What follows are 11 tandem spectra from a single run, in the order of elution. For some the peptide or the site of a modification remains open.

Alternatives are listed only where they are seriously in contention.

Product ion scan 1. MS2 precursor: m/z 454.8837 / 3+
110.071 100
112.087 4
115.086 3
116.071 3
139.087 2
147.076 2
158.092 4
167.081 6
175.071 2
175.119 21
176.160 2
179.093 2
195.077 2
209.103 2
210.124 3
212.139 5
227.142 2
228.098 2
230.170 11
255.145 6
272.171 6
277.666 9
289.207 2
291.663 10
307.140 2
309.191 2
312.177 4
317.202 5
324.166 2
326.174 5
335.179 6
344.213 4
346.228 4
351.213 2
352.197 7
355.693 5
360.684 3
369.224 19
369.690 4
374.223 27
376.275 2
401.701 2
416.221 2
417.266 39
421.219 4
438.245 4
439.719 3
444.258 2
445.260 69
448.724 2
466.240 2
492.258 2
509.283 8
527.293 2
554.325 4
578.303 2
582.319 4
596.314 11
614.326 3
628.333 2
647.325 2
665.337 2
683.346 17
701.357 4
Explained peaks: 175.119 y1 +R; 272.171 y2 +P; 369.224 y3 +P; 527.293 y5 +AS; 614.326 y6 +S; 317.202 b1 +(tmt)-S; 374.223 b2 +G; 445.260 b3 +A; 582.319 b4 +H; 291.663 b4^2; 158.092 y1-NH3; 255.145 y2-NH3; 351.213 y3-H2O; 352.197 y3-NH3; 438.245 y4-H2O; 509.283 y5-H2O; 596.314 y6-H2O; 683.346 y7-H3PO4; 326.174 b5-H3PO4^2; 369.690 b6-H3PO4^2; 448.724 b8-H3PO4^2; 289.207 a1; 346.228 a2; 417.266 a3; 554.325 a4; 209.103 internal-AH; 110.071 Imm-H; 112.087 Imm-R-NH3; 230.170 whole tag
Likeliest peptide: (tmt)-SGAHS(ph)SASPPR
Match confidence: 55%
Competing matches: (tmt)-SGAHSS(ph)ASPPR 40%
The peaks do not settle the modification site.
Organism: Homo sapiens
Neutral mass: 1361.629 Da

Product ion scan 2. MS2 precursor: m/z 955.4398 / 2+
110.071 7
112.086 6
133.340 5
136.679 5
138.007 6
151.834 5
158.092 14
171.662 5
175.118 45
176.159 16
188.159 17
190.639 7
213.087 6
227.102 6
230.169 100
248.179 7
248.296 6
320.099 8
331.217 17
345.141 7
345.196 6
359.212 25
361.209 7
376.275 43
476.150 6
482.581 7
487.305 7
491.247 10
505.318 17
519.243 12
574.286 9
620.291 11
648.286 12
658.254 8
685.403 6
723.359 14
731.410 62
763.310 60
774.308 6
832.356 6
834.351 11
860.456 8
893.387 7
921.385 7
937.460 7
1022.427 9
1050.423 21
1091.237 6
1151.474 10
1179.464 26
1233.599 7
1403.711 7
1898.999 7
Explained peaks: 376.275 y1 +K(tmt); 505.318 y2 +E; 731.410 y4 +PE; 860.456 y5 +E; 574.286 y8^2 +ASE; 359.212 b1 +(tmt)-E; 519.243 b2 +C(cam); 648.286 b3 +E; 763.310 b4 +D; 834.351 b5 +A; 921.385 b6 +S; 1050.423 b7 +E; 1179.464 b8 +E; 487.305 y2-H2O; 331.217 a1; 491.247 a2; 620.291 a3; 893.387 a6; 1022.427 a7; 1151.474 a8; 227.102 internal-EP; 230.169 whole tag
Likeliest peptide: (tmt)-EC(cam)EDASEEPEEK(tmt)
Match confidence: 99%
Competing matches: none in contention
Modifications: a TMT 6/10/11-plex tag on the N-terminus, carbamidomethylation on C2 and a TMT 6/10/11-plex tag on K12
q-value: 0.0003
Organism: Homo sapiens
Neutral mass: 1908.865 Da
Order not fixed by the main ion series: P9-E10

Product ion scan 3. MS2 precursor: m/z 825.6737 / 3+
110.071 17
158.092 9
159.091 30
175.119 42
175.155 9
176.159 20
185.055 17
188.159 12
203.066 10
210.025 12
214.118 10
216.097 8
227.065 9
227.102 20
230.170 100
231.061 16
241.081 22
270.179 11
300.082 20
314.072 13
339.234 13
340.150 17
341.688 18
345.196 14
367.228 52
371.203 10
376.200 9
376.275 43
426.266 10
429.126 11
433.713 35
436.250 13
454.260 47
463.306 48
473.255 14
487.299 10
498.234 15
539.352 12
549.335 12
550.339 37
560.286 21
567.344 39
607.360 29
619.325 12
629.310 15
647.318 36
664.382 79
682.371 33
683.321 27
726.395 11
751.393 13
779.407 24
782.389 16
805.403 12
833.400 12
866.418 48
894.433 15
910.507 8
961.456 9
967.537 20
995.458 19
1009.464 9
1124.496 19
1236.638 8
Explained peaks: 376.275 y1 +K(tmt); 463.306 y2 +S; 550.339 y3 +S; 607.360 y4 +G; 664.382 y5 +G; 779.407 y6 +D; 894.433 y7 +D; 1009.464 y8 +D; 1124.496 y9 +D; 367.228 b1 +(tmt)-H; 454.260 b2 +S; 567.344 b3 +L; 682.371 b4 +D; 341.688 b4^2; 436.250 b2-H2O; 549.335 b3-H2O; 751.393 b5-H3PO4; 376.200 b5-H3PO4^2; 866.418 b6-H3PO4; 433.713 b6-H3PO4^2; 995.458 b7-H3PO4; 498.234 b7-H3PO4^2; 339.234 a1; 426.266 a2; 539.352 a3; 203.066 internal-DD-CO; 231.061 internal-DD; 110.071 Imm-H; 230.170 whole tag
Likeliest peptide: (tmt)-HSLDS(ph)DEEEDDDDGGSSK(tmt)
Match confidence: 99%
Competing matches: none in contention
Modifications: a TMT 6/10/11-plex tag on the N-terminus, phosphorylation on S5 and a TMT 6/10/11-plex tag on K18
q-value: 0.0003
Organism: Homo sapiens
Neutral mass: 2473.999 Da
Order not fixed by the main ion series: S5-E9

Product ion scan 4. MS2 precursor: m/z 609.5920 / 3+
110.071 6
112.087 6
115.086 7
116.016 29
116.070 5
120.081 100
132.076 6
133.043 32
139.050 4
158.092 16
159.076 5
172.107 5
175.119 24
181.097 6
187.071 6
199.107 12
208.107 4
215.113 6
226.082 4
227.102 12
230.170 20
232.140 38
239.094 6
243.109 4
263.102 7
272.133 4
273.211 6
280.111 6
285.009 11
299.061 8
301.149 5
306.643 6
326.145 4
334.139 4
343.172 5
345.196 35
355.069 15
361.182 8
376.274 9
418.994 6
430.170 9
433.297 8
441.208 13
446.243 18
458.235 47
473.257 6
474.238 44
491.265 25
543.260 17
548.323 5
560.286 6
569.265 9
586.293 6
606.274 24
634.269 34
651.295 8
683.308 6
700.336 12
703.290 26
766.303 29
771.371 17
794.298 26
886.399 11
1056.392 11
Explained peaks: 175.119 y1 +R; 232.140 y2 +G; 361.182 y3 +E; 181.097 y3^2; 458.235 y4 +P; 586.293 y5 +Q; 700.336 y6 +N; 771.371 y7 +A; 886.399 y8 +D; 345.196 b1 +(tmt)-D; 474.238 b2 +E; 634.269 b3 +C(cam); 794.298 b4 +C(cam); 1056.392 b6 +FD; 158.092 y1-NH3; 215.113 y2-NH3; 343.172 y3-H2O; 441.208 y4-NH3; 569.265 y5-NH3; 683.308 y6-NH3; 446.243 a2; 606.274 a3; 766.303 a4; 159.076 internal-DA-CO; 187.071 internal-DA; 199.107 internal-PE-CO; 227.102 internal-PE; 243.109 internal-NQ; 263.102 internal-FD; 334.139 internal-FDA; 112.087 Imm-R-NH3; 120.081 Imm-F; 133.043 Imm-C(cam); 230.170 whole tag
Likeliest peptide: (tmt)-DEC(cam)C(cam)FDANQPEGR
Match confidence: 99%
Competing matches: none in contention
Modifications: a TMT 6/10/11-plex tag on the N-terminus, carbamidomethylation on C3 and carbamidomethylation on C4
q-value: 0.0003
Organism: Homo sapiens
Neutral mass: 1825.754 Da
Order not fixed by the main ion series: none

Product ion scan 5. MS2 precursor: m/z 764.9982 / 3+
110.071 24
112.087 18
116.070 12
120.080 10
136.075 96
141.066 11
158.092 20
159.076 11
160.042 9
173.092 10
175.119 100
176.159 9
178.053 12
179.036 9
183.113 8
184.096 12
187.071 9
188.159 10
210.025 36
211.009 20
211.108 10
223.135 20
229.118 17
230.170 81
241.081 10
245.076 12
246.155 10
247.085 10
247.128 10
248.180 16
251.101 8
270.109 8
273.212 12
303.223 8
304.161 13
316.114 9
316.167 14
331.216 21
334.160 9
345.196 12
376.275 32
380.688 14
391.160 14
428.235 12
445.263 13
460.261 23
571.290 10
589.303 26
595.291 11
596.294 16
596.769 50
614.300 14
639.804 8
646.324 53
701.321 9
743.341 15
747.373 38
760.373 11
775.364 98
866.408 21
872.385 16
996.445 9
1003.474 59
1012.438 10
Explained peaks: 175.119 y1 +R; 445.263 y3 +NR; 223.135 y3^2; 316.167 y5^2 +GE; 760.373 y6 +E; 380.688 y6^2; 331.216 b1 +(tmt)-T; 460.261 b2 +E; 589.303 b3 +E; 646.324 b4 +G; 775.364 b5 +E; 1003.474 b7 +ID; 158.092 y1-NH3; 428.235 y3-NH3; 614.300 y5-NH3; 743.341 y6-NH3; 872.385 y7-NH3; 596.769 y10-H3PO4^2; 571.290 b3-H2O; 303.223 a1; 747.373 a5; 159.076 internal-EG-CO; 187.071 internal-EG; 229.118 internal-ID; 316.114 internal-EEG; 112.087 Imm-R-NH3; 136.075 Imm-Y; 230.170 whole tag
Likeliest peptide: (tmt)-TEEGEIDYS(ph)AEEGENRR
Match confidence: 98%
Competing matches: none in contention
Modifications: a TMT 6/10/11-plex tag on the N-terminus and phosphorylation on S9
Organism: Homo sapiens
Neutral mass: 2291.973 Da
Order not fixed by the main ion series: I6-D7, Y8-E11, G13-E14, N15-R16

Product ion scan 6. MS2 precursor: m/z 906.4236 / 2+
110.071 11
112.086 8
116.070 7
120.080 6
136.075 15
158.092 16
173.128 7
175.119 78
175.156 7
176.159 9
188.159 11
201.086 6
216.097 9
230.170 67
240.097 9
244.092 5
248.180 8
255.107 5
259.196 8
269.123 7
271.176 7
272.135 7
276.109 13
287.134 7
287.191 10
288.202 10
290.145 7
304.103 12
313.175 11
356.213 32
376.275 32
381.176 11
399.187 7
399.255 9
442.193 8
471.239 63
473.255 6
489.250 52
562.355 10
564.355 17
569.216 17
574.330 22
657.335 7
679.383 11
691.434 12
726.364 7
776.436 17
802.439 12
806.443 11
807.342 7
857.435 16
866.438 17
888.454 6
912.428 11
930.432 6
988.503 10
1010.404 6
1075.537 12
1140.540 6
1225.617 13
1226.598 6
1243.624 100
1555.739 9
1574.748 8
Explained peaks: 175.119 y1 +R; 288.202 y2 +L; 574.330 y5 +ASQ; 802.439 y7 +VE; 988.503 y9 +GE; 1075.537 y10 +S; 1243.624 y12 +PA; 287.191 b1 +(tmt)-G; 569.216 b3 +S(ph)D; 1010.404 b8; 158.092 y1-NH3; 271.176 y2-NH3; 1225.617 y12-H2O; 1226.598 y12-NH3; 356.213 b2-H3PO4; 471.239 b3-H3PO4; 726.364 b6-H3PO4; 912.428 b8-H3PO4; 1140.540 b10-H3PO4; 259.196 a1; 857.435 parent-H3PO4^2; 201.086 internal-EA; 216.097 internal-SQ; 269.123 internal-ASQ-H2O; 287.134 internal-ASQ; 442.193 internal-PASGE; 112.086 Imm-R-NH3; 230.170 whole tag
Likeliest peptide: (tmt)-GS(ph)DPASGEVEASQLR
Match confidence: 99%
Competing matches: none in contention
Modifications: a TMT 6/10/11-plex tag on the N-terminus and phosphorylation on S2
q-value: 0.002
Organism: Homo sapiens
Neutral mass: 1810.833 Da
Order not fixed by the main ion series: S2-D3, P4-A5, G7-E8, V9-E10, A11-Q13

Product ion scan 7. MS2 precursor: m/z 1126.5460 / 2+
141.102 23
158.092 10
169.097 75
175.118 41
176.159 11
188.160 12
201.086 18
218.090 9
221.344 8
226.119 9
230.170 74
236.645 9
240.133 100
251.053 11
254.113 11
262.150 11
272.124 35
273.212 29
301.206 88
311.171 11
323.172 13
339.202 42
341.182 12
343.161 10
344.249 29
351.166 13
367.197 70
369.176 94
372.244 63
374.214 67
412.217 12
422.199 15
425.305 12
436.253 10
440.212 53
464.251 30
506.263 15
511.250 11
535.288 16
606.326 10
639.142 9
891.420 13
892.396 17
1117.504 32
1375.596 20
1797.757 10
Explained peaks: 175.118 y1 +R; 374.214 y4 +AAG; 891.420 y9; 1117.504 y11 +PE; 1375.596 y13 +EE; 892.396 y17^2; 301.206 b1 +(tmt)-A; 372.244 b2 +A; 158.092 y1-NH3; 273.212 a1; 344.249 a2; 230.170 whole tag
Likeliest peptide: (tmt)-AAPPPVDEEPESSEVDAAGR
Match confidence: 90%
Competing matches: none in contention
Modifications: a TMT 6/10/11-plex tag on the N-terminus
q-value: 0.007
Organism: Homo sapiens
Neutral mass: 2251.077 Da
Order not fixed by the main ion series: P4-D7, P10-E11, S12-D16, A17-G19

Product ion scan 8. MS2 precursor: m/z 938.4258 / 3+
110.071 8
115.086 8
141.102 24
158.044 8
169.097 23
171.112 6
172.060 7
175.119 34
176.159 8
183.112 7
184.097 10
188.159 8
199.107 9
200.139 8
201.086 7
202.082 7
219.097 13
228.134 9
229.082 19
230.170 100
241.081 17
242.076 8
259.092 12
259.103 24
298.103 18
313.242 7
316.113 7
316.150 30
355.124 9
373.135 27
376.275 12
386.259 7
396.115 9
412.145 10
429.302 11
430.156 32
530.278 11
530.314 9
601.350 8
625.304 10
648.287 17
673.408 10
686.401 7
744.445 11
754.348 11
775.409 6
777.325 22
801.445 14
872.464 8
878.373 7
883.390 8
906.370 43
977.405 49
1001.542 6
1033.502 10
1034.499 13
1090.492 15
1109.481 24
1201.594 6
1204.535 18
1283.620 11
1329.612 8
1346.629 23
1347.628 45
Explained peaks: 175.119 y1 +R; 625.304 y5; 754.348 y6 +E; 883.390 y7 +E; 1109.481 y9 +PE; 648.287 b3 +(tmt)-EC(cam)E; 777.325 b4 +E; 906.370 b5 +E; 977.405 b6 +A; 1090.492 b7 +I; 1204.535 b8 +N; 878.373 a5; 110.071 Imm-H; 230.170 whole tag
Likeliest peptide: (tmt)-EC(cam)EEEAINIQSTAPEEEHESPR
Match confidence: 99%
Competing matches: none in contention
Modifications: a TMT 6/10/11-plex tag on the N-terminus and carbamidomethylation on C2
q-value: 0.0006
Organism: Homo sapiens
Neutral mass: 2812.256 Da
Order not fixed by the main ion series: E1-E3, I9-A13, P14-E15, H18-P21

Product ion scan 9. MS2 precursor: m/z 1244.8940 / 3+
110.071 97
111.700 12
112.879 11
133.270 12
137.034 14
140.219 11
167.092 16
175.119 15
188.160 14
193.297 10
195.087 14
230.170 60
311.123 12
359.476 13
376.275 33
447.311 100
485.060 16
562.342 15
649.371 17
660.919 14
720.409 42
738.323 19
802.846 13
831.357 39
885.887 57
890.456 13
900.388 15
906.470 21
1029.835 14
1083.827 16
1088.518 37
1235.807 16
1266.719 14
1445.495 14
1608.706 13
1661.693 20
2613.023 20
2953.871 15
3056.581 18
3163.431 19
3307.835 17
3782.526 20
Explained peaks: 376.275 y1 +K(tmt); 447.311 y2 +A; 562.342 y3 +D; 649.371 y4 +S; 720.409 y5 +A; 906.470 y7 +AD; 1088.518 b8; 738.323 b11^2 +EEE; 802.846 b12^2 +E; 1661.693 b13 +G; 831.357 b13^2; 167.092 internal-GH-CO; 195.087 internal-GH; 110.071 Imm-H; 230.170 whole tag
Likeliest peptide: (tmt)-SRGEQEGDEEEEGHIVDAEAEEGDADASDAK(tmt)
Match confidence: 90%
Competing matches: none in contention
Modifications: a TMT 6/10/11-plex tag on the N-terminus and a TMT 6/10/11-plex tag on K31
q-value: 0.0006
Organism: Homo sapiens
Neutral mass: 3731.660 Da
Order not fixed by the main ion series: S1-D8, H14-D24, A25-D26

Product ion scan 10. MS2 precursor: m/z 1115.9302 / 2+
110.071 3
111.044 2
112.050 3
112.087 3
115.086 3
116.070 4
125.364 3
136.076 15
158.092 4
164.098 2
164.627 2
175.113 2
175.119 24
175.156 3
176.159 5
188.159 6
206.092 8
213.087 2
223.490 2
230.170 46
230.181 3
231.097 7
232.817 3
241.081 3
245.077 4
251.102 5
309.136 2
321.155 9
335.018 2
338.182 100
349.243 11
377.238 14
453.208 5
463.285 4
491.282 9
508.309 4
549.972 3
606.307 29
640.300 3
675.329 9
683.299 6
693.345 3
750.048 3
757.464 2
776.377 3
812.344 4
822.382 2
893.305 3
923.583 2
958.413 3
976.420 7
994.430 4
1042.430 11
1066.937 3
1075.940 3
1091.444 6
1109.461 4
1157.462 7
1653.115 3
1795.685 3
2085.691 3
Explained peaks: 175.119 y1 +R; 338.182 y2 +Y; 453.208 y3 +D; 683.299 y5 +TE; 812.344 y6 +E; 1042.430 y8 +TE; 1157.462 y9 +D; 377.238 b1 +(tmt)-F; 491.282 b2 +N; 606.307 b3 +D; 158.092 y1-NH3; 321.155 y2-NH3; 675.329 b4-H3PO4; 976.420 b7-H3PO4; 1091.444 b8-H3PO4; 1795.685 b14-H3PO4; 349.243 a1; 463.285 a2; 1066.937 parent-H3PO4^2; 213.087 internal-TE-H2O; 231.097 internal-TE; 245.077 internal-ED; 112.087 Imm-R-NH3; 136.076 Imm-Y; 230.170 whole tag
Likeliest peptide: (tmt)-FNDS(ph)EGDDTEETEDYR
Match confidence: 90%
Competing matches: (tmt)-FNDSEGDDT(ph)EETEDYR 10%
The peaks do not settle the modification site.
Modifications: a TMT 6/10/11-plex tag on the N-terminus and phosphorylation on S4
Organism: Homo sapiens
Neutral mass: 2229.846 Da
Order not fixed by the main ion series: S4-D7, T9-E10, T12-E13

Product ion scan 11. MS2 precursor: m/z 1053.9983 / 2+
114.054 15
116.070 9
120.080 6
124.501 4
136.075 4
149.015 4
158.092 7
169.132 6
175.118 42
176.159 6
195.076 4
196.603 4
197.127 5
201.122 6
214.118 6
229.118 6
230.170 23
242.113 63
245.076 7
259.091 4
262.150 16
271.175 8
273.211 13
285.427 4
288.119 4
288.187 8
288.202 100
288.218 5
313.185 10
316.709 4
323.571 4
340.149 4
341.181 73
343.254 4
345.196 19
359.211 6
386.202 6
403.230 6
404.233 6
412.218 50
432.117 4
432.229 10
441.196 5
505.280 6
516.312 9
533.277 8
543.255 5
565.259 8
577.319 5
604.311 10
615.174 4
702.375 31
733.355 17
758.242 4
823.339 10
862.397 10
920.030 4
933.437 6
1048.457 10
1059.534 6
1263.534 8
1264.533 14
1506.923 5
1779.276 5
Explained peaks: 175.118 y1 +R; 288.202 y2 +L; 403.230 y3 +D; 516.312 y4 +I; 702.375 y6 +GE; 1059.534 y9 +ELD; 345.196 b1 +(tmt)-D; 432.229 b2 +S; 533.277 b3 +T; 604.311 b4 +A; 733.355 b5 +E; 862.397 b6 +E; 933.437 b7 +A; 1048.457 b8 +D; 158.092 y1-NH3; 271.175 y2-NH3; 386.202 y3-NH3; 404.233 a2; 505.280 a3; 201.122 internal-LD-CO; 229.118 internal-LD; 245.076 internal-DE; 259.091 internal-EE; 230.170 whole tag
Likeliest peptide: (tmt)-DSTAEEADELDGEIDLR
Match confidence: 99%
Competing matches: none in contention
Modifications: a TMT 6/10/11-plex tag on the N-terminus
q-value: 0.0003
Organism: Homo sapiens
Neutral mass: 2105.982 Da
Order not fixed by the main ion series: E9-D11, G12-E13

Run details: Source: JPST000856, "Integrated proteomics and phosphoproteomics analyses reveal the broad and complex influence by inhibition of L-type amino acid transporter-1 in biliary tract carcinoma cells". The sample was obtained from Homo sapiens. Experimental condition: strain: KKU-213; material: biliary tract cancer cells; extract: whole proteome. enzyme=trypsin. Instrument = Q Exactive.